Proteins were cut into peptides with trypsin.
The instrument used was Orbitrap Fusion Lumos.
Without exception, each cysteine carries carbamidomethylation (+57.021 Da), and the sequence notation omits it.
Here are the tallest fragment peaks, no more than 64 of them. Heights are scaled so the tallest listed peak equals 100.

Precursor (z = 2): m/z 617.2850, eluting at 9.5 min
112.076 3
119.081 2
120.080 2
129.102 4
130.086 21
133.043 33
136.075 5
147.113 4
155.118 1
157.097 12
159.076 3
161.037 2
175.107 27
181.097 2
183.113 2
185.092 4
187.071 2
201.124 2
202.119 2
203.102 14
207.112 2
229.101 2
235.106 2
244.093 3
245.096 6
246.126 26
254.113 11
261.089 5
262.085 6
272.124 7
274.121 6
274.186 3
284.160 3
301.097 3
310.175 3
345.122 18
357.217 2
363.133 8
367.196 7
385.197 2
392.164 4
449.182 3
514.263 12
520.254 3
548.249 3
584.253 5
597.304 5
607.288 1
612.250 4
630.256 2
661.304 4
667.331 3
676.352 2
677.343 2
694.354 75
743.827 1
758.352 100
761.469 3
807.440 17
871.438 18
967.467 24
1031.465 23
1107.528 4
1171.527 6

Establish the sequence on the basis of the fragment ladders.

The precursor is at m/z 617.2850, its charge is 2+, and its neutral mass is 1232.555 Da.

y ladder (C-terminus first), start = water + proton (19.018):
y1 147.113: +128.095 = K
y2 310.175: +163.062 = Y
y3 367.196: +57.021 = G
y4 514.263: +147.067 = F
y5 661.304: +147.041 = M(+15.99)
y6 758.352: +97.048 = P
y7 871.438: +113.086 = L/I
y8 1031.465: +160.027 = C(+57.02)
Subtracting the last y ion from MH+: 202.10 = tentatively T + T

For the b series, read from the N-terminus and start from a proton (1.007):
b2 203.102: +202.095 = a gap consistent with A + M, or T + T
b3 363.133: +160.031 = C(+57.02)

The steps fix {202.095}CLPM(ox)FGYK, where a mass stands for residues that they leave open. I and L are not distinguished.

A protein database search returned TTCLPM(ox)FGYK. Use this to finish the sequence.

TT accounts for the 202.095 gap (calc. 202.095).
The peptide's calculated mass is 1232.557 Da.

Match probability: 99%
Ions assigned: y1 (147.11); y2 (310.18); y3 (367.20); y4 (514.26); y5 (661.30); y6 (758.35); y7 (871.44); y8 (1031.47); b2 (203.10); b3 (363.13); y1-H2O (129.10); y1-NH3 (130.09); y5-CH4SO (597.30); y6-CH4SO (694.35); y7-CH4SO (807.44); y8-CH4SO (967.47); b2-H2O (185.09); b3-H2O (345.12); a2 (175.11); int(PM(ox)) (245.10); int(CL-CO) (246.13); int(TC) (262.09); int(CL) (274.12); int(PM(ox)F) (392.16); int(PM(ox)FG) (449.18); int(PM(ox)FGY) (612.25); imm(F) (120.08); imm(C(cam)) (133.04); imm(Y) (136.08)